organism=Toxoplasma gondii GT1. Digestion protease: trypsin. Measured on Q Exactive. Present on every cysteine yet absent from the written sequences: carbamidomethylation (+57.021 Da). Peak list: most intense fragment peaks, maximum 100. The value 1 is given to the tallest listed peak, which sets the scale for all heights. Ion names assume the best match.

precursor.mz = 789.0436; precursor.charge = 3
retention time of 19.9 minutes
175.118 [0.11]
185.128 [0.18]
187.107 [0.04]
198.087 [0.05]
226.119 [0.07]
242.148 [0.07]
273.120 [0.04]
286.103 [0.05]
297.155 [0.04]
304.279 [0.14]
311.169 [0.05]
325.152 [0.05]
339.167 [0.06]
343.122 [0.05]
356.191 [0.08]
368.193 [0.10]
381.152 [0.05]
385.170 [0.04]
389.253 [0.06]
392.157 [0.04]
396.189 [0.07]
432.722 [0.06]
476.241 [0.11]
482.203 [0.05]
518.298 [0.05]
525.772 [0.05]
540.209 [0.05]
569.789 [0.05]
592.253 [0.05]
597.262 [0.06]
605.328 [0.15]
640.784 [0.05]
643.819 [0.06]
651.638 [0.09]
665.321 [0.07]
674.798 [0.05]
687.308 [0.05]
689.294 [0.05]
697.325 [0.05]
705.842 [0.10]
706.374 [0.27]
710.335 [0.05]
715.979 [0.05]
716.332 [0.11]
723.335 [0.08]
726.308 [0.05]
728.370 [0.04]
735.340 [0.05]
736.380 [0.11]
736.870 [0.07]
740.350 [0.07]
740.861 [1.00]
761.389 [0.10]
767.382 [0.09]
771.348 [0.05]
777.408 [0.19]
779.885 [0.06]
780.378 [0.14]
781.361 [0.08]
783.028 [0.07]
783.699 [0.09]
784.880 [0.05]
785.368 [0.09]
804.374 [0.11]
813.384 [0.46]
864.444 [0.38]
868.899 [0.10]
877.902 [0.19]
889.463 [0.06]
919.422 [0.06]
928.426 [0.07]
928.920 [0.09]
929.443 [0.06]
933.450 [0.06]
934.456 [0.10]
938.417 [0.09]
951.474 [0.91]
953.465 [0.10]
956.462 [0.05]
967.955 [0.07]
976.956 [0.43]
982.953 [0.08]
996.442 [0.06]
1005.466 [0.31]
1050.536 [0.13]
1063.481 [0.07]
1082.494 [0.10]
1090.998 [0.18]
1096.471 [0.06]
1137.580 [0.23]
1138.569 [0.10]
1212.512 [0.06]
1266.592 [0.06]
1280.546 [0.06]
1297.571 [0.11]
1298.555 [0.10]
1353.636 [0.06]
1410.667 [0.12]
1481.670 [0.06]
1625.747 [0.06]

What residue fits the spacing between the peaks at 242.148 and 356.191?
Subtraction gives 114.043, which matches the residue mass of asparagine (N) (114.043).

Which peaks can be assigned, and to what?
389.253 = y3 +NKK; 518.298 = y4 +E; 605.328 = y5 +S; 706.374 = y6 +T; 777.408 = y7 +A; 864.444 = y8 +S; 432.722 = y8++; 951.474 = y9 +S; 476.241 = y9++; 1050.536 = y10 +V; 525.772 = y10++; 1137.580 = y11 +S; 1266.592 = y12 +E; 1353.636 = y13 +S; 1410.667 = y14 +G; 705.842 = y14++; 784.880 = y16++ +SA; 1625.747 = y17 +G; 813.384 = y17++; 877.902 = y18++ +E; 928.426 = y19++ +T; 976.956 = y20++ +P; 1005.466 = y21++ +G; 1090.998 = y23++ +GN; 185.128 = b2 +LA; 242.148 = b3 +G; 356.191 = b4 +N; 740.350 = b8; 933.450 = y9-H2O; 934.456 = y9-NH3; 697.325 = y14-NH3++; 804.374 = y17-H2O++; 868.899 = y18-H2O++; 919.422 = y19-H2O++; 967.955 = y20-H2O++; 996.442 = y21-H2O++; 339.167 = b4-NH3; 396.189 = b5-NH3; 723.335 = b8-NH3; 938.417 = b11-NH3; 1082.494 = b13-NH3; 1297.571 = b15-H2O; 1298.555 = b15-NH3; 783.028 = precursor-H2O+++; 187.107 = int(SV); 273.120 = int(GSAG); 385.170 = int(GPTE); 928.920 = y19++ isotope

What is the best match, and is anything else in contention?
LAGNGPTEGSAGSESVSSATSENKK
Confidence: near certain, 99%

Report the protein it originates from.
Uncharacterized protein (TGGT1_240980, S7URE9), residues 603 to 627.

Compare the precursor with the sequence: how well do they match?
The error is +2.1 ppm, given a calculated m/z of 789.0420.